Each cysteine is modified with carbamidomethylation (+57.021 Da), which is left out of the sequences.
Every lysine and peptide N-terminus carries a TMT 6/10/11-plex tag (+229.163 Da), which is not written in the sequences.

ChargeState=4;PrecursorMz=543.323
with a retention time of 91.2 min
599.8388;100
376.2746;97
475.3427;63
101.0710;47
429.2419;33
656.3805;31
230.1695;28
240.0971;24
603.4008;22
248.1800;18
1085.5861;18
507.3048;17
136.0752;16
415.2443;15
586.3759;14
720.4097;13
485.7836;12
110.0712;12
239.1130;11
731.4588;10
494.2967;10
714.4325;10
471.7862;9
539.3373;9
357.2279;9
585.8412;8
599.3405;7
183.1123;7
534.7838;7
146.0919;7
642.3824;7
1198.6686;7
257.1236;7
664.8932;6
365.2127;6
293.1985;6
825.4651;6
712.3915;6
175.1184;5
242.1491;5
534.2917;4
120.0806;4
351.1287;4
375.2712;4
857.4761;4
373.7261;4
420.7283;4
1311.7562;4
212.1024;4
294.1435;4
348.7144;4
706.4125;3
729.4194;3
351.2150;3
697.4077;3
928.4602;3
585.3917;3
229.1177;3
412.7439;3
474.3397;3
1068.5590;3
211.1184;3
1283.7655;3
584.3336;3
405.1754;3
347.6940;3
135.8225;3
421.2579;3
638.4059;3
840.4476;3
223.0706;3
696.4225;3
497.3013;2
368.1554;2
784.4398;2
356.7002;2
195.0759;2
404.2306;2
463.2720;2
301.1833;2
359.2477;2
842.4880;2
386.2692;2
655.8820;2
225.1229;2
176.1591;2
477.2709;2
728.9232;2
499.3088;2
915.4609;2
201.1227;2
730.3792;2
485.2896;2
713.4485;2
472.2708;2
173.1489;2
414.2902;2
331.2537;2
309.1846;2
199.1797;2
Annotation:
  376.27 y1
  475.34 y2
  603.40 y3
  731.46 y4
  386.27 b1
  301.18 b3++
  729.42 b4
  365.21 b4++
  857.48 b5
  429.24 b5++
  485.78 b6++
  1085.59 b7
  1198.67 b8
  599.84 b8++
  1311.76 b9
  656.38 b9++
  720.41 b10++
  784.44 b11++
  359.25 y1-NH3
  585.39 y3-H2O
  586.38 y3-NH3
  713.45 y4-H2O
  714.43 y4-NH3
  842.49 y5-NH3
  497.30 b2-NH3
  584.33 b3-NH3
  712.39 b4-NH3
  356.70 b4-NH3++
  840.45 b5-NH3
  420.73 b5-NH3++
  477.27 b6-NH3++
  1068.56 b7-NH3
  534.29 b7-H2O++
  534.78 b7-NH3++
  1283.77 a9
  201.12 internal LD-CO
  229.12 internal LD
  242.15 internal QL
  257.12 internal QQ
  101.07 imm Q
  230.17 whole tag
Interpretation: RQSQQLDLLQQQVK
Match probability: 99%
Modified residues: only the fixed ones
Share of listed intensity explained: 65%
Observed mass: 2169.263 Da
Residues whose order the peaks leave open: Q2-S3

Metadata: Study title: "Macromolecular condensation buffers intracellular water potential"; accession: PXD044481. Organism of origin: Mus musculus. Sample details: material: primary lung fibroblasts; tmt channels: control, hypoosmotic, hyperosmotic, low temperature, high temperature (duplicates) mixed in one run. Proteolytic enzyme: trypsin. Spectra were recorded on Q Exactive using HCD fragmentation.